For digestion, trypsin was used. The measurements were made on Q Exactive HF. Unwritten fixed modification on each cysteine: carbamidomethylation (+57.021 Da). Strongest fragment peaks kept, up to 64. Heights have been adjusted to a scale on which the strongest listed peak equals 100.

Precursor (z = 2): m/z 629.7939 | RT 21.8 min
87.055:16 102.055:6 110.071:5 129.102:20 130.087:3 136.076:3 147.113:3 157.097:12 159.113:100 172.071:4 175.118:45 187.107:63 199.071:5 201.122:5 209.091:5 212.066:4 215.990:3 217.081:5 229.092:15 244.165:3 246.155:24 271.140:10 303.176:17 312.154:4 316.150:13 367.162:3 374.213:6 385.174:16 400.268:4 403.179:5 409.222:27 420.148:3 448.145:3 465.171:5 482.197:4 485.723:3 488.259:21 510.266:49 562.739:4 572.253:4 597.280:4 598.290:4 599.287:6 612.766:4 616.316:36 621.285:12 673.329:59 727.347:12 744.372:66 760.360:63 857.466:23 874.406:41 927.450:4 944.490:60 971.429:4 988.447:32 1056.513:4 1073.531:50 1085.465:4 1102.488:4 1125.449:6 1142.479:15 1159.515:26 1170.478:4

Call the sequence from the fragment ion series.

The precursor is at m/z 629.7939, its charge is 2+, and its neutral mass is 1257.573 Da.

Series: y; read from: C-terminus; start: water plus a proton (19.018):
y1 175.118: +156.100 = R
y2 246.155: +71.037 = A
y3 409.222: +163.067 = Y
y4 510.266: +101.044 = T
y5 673.329: +163.063 = Y
y6 760.360: +87.031 = S
y7 874.406: +114.046 = N
y8 988.447: +114.041 = N
y9 1102.488: +114.041 = N
y10 1159.515: +57.027 = G
Remaining mass between the last y ion and MH+: 99.07 = V

b ions read from the N-terminal end; the starting point is a proton (1.007):
b? 157.097: +156.090 = maybe R, or G + V; order not shown
b? 271.140: +114.043 = N

It matches VGNNNSYTYAR, which is 1257.574 Da by calculation.

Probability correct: 99%
Assignments: y6 760.360, y5 673.329, y4 510.266, y1 175.118, y7 874.406, y8 988.447, y3 409.222, y10 1159.515, y2 246.155, a2 129.102, immonium N 87.055, NN internal 229.092, y10-NH3 1142.479, b2 157.097, p-NH3²⁺ 621.285, b3 271.140, b5-NH3 482.197, y9-NH3 1085.465, y9 1102.488, GN internal 172.071, immonium Y 136.076, y8-H2O²⁺ 485.723
Probable co-eluting peptide: SVESLQQNAQR, charge 2, m/z 630.32; its peaks: b2 187.107, y2 303.176, b3 316.150, y3 374.213, b4 403.179, y4 488.259, y5 616.316, y6 744.372, y8 944.490, y9 1073.531